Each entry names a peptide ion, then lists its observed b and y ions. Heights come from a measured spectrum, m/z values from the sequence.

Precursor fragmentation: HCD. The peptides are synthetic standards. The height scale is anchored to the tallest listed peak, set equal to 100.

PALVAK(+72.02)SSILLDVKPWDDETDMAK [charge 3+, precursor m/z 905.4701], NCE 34
147.11 = 12 y1,
169.10 = 81 b2,
218.15 = 12 y2,
282.18 = 82 b3,
326.71 = 1 b6^2,
349.19 = 11 y3,
370.22 = 1 b7^2,
381.25 = 20 b4,
452.29 = 14 b5,
464.22 = 5 y4,
526.82 = 1 b10^2,
565.27 = 8 y5,
604.25 = 11 y10^2,
652.40 = 10 b6,
668.30 = 6 y11^2,
694.31 = 9 y6,
717.83 = 3 y12^2,
739.43 = 4 b7,
775.35 = 2 y13^2,
809.33 = 10 y7,
826.47 = 5 b8,
831.89 = 2 y14^2,
888.43 = 4 y15^2,
924.36 = 11 y8,
939.55 = 6 b9,
988.49 = 4 y17^2,
1032.00 = 8 y18^2,
1052.64 = 5 b10,
1110.44 = 8 y9,
1132.06 = 8 y19^2,
1167.58 = 13 y20^2,
1207.49 = 100 y10,
1217.11 = 8 y21^2,
1280.75 = 6 b12,
1309.18 = 2 y23^2,
1335.59 = 18 y11,
1434.66 = 15 y12,
1549.68 = 14 y13,
1662.77 = 10 y14,
1775.85 = 7 y15

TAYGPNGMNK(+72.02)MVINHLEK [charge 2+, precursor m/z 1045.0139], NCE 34
147.11 = 36 y1,
173.09 = 53 b2,
276.16 = 35 y2,
336.16 = 10 b3,
389.24 = 47 y3,
393.18 = 15 b4,
526.30 = 83 y4,
640.34 = 100 y5,
753.43 = 89 y6,
848.93 = 13 y14^2,
852.49 = 67 y7,
877.44 = 11 y15^2,
983.53 = 88 y8,
1183.65 = 50 y9,
1297.69 = 57 y10,
1428.73 = 18 y11,
1485.76 = 58 y12,
1599.80 = 18 y13,
1696.85 = 17 y14,
1753.87 = 13 y15

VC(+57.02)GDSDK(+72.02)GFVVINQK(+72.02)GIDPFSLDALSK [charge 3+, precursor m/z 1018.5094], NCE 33
147.11 = 17 y1,
234.14 = 24 y2,
317.13 = 34 b3,
347.23 = 17 y3,
418.27 = 24 y4,
446.18 = 3 b8^2,
489.27 = 5 y9^2,
533.29 = 21 y5,
546.78 = 2 y10^2,
603.32 = 20 y11^2,
646.38 = 9 y6,
733.41 = 26 y7,
795.92 = 3 y14^2,
880.48 = 18 y8,
891.35 = 9 b8,
977.53 = 100 y9,
1092.56 = 49 y10,
1205.64 = 12 y11,
1236.56 = 13 b11,
1262.66 = 68 y12,
1349.64 = 9 b12,
1454.21 = 11 b26^2,
1462.78 = 16 y13,
1704.88 = 4 y15

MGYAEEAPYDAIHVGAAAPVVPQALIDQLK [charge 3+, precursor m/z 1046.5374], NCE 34
147.11 = 6 y1,
189.07 = 15 b2,
260.20 = 5 y2,
352.13 = 54 b3,
388.26 = 11 y3,
423.17 = 12 b4,
503.28 = 25 y4,
513.30 = 6 y9^2,
552.21 = 7 b5,
616.37 = 18 y5,
681.25 = 4 b6,
729.45 = 17 y6,
752.29 = 7 b7,
800.49 = 17 y7,
914.03 = 6 y18^2,
928.55 = 4 y8,
1025.60 = 100 y9,
1124.67 = 13 y10,
1320.79 = 46 y12,
1391.83 = 12 y13,
1448.62 = 3 b13,
1462.86 = 7 y14,
1533.90 = 5 y15,
1590.92 = 19 y16,
1689.99 = 8 y17,
1817.82 = 4 b18,
1827.05 = 6 y18

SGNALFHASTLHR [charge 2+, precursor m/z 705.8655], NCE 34
175.12 = 72 y1,
259.10 = 44 b3,
312.18 = 10 y2,
330.14 = 66 b4,
411.22 = 16 y7^2,
425.26 = 6 y3,
443.22 = 13 b5,
484.76 = 11 y8^2,
526.31 = 6 y4,
541.30 = 7 y9^2,
576.82 = 8 y10^2,
590.29 = 100 b6,
613.34 = 37 y5,
684.38 = 84 y6,
727.35 = 9 b7,
798.39 = 7 b8,
821.44 = 90 y7,
968.51 = 87 y8,
1081.59 = 22 y9,
1152.63 = 6 y10,
1236.61 = 6 b12

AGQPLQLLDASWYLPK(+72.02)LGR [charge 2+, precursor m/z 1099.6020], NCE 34
129.07 = 7 b2,
175.12 = 14 y1,
232.14 = 17 y2,
257.12 = 15 b3,
345.22 = 11 y3,
354.18 = 7 b4,
467.26 = 12 b5,
545.34 = 3 y4,
595.32 = 8 b6,
642.39 = 100 y5,
708.40 = 6 b7,
755.48 = 28 y6,
821.49 = 3 b8,
918.54 = 35 y7,
1104.62 = 30 y8,
1191.65 = 42 y9,
1262.69 = 56 y10,
1377.72 = 59 y11,
1490.80 = 55 y12,
1603.88 = 42 y13,
1731.94 = 11 y14,
1845.03 = 3 y15,
1942.08 = 6 y16

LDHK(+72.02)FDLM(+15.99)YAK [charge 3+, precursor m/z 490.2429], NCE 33
147.11 = 61 y1,
191.11 = 1 y3^2,
218.15 = 72 y2,
229.12 = 12 b2,
264.63 = 3 y4^2,
283.65 = 5 b4^2,
321.17 = 8 y5^2,
357.18 = 4 b5^2,
366.18 = 53 b3,
381.21 = 87 y3,
414.70 = 38 b6^2,
452.22 = 1 y7^2,
471.24 = 4 b7^2,
528.25 = 84 y4,
544.76 = 2 b8^2,
552.28 = 2 y8^2,
566.29 = 67 b4,
620.81 = 9 y9^2,
626.29 = 2 b9^2,
641.33 = 45 y5,
661.81 = 2 b10^2,
678.32 = 16 y10^2,
713.36 = 35 b5,
756.36 = 36 y6,
828.39 = 100 b6,
903.43 = 17 y7,
941.47 = 28 b7,
1088.51 = 7 b8,
1103.54 = 14 y8

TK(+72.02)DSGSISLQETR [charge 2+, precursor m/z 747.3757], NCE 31
175.12 = 76 y1,
276.17 = 12 y2,
302.17 = 35 b2,
405.21 = 7 y3,
417.20 = 32 b3,
504.23 = 19 b4,
533.27 = 18 y4,
561.25 = 2 b5,
646.35 = 10 y5,
648.28 = 11 b6,
733.38 = 44 y6,
846.47 = 15 y7,
933.50 = 8 y8,
961.48 = 2 b9,
990.52 = 19 y9,
1077.55 = 30 y10,
1192.58 = 100 y11

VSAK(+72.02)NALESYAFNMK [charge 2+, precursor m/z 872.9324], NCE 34
147.11 = 58 y1,
187.11 = 28 b2,
258.14 = 16 b3,
278.15 = 46 y2,
392.20 = 79 y3,
458.26 = 27 b4,
539.26 = 85 y4,
610.30 = 75 y5,
643.34 = 18 b6,
756.43 = 6 b7,
773.37 = 35 y6,
799.88 = 32 b14^2,
860.40 = 81 y7,
989.44 = 81 y8,
1102.52 = 100 y9,
1173.56 = 62 y10,
1287.60 = 98 y11,
1467.71 = 9 b13,
1487.72 = 11 y12,
1558.76 = 9 y13

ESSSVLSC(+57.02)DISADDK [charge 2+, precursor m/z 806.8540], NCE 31
147.11 = 90 y1,
217.08 = 29 b2,
262.14 = 52 y2,
304.11 = 24 b3,
377.17 = 26 y3,
391.15 = 22 b4,
448.20 = 69 y4,
490.21 = 9 b5,
505.71 = 6 y9^2,
535.24 = 40 y5,
562.25 = 7 y10^2,
648.32 = 38 y6,
763.35 = 31 y7,
923.38 = 98 y8,
965.39 = 2 b9,
1010.41 = 100 y9,
1123.49 = 82 y10,
1222.56 = 21 y11,
1396.63 = 4 y13

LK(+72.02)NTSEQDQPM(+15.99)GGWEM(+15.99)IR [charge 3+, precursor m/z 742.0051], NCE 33
175.12 = 44 y1,
288.20 = 15 y2,
314.21 = 53 b2,
428.25 = 24 b3,
435.24 = 17 y3,
494.73 = 5 b8^2,
529.30 = 28 b4,
554.75 = 100 y9^2,
564.28 = 24 y4,
616.33 = 9 b5,
745.37 = 7 b6,
750.36 = 12 y5,
807.38 = 21 y6,
864.40 = 76 y7,
988.46 = 10 b8,
1011.44 = 13 y8,
1108.49 = 66 y9,
1116.52 = 6 b9

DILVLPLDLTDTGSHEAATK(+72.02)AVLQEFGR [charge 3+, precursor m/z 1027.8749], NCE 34
175.12 = 8 y1,
229.12 = 74 b2,
232.14 = 6 y2,
342.20 = 100 b3,
379.21 = 10 y3,
441.27 = 39 b4,
508.25 = 9 y4,
554.35 = 3 b5,
636.31 = 13 y5,
749.39 = 19 y6,
814.92 = 2 y14^2,
848.46 = 9 y7,
858.44 = 1 y15^2,
886.95 = 1 y16^2,
919.50 = 16 y8,
937.47 = 8 y17^2,
994.99 = 2 y18^2,
1045.51 = 5 y19^2,
1102.05 = 10 y20^2,
1119.62 = 8 y9,
1159.57 = 20 y21^2,
1216.11 = 3 y22^2,
1220.66 = 13 y10,
1264.64 = 42 y23^2,
1291.70 = 13 y11,
1321.18 = 17 y24^2,
1362.74 = 20 y12,
1370.71 = 2 y25^2,
1491.78 = 16 y13,
1628.84 = 9 y14,
1715.87 = 4 y15,
1772.89 = 6 y16,
1873.94 = 6 y17,
1988.97 = 3 y18

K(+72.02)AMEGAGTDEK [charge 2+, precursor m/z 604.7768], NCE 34
147.11 = 17 y1,
272.16 = 55 b2,
276.16 = 19 y2,
391.18 = 10 y3,
403.20 = 37 b3,
492.23 = 8 y4,
532.24 = 3 b4,
549.25 = 21 y5,
620.29 = 7 y6,
660.30 = 2 b6,
677.31 = 61 y7,
806.35 = 38 y8,
937.39 = 100 y9,
1008.43 = 51 y10

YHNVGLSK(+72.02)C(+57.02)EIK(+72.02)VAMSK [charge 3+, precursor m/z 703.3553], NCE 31
147.11 = 74 y1,
234.14 = 94 y2,
301.13 = 61 b2,
365.19 = 65 y3,
368.21 = 18 y6^2,
386.19 = 17 b7^2,
415.17 = 44 b3,
424.75 = 14 y7^2,
436.22 = 99 y4,
486.25 = 31 b8^2,
514.24 = 39 b4,
535.29 = 72 y5,
571.26 = 37 b5,
684.35 = 70 b6,
687.33 = 2 b11^2,
712.86 = 70 y11^2,
735.41 = 100 y6,
769.40 = 3 y12^2,
771.38 = 38 b7,
836.92 = 1 b13^2,
848.49 = 52 y7,
872.44 = 1 b14^2,
937.96 = 5 b15^2,
971.49 = 23 b8,
973.00 = 12 y16^2,
977.53 = 63 y8,
1137.56 = 2 y9,
1337.68 = 1 y10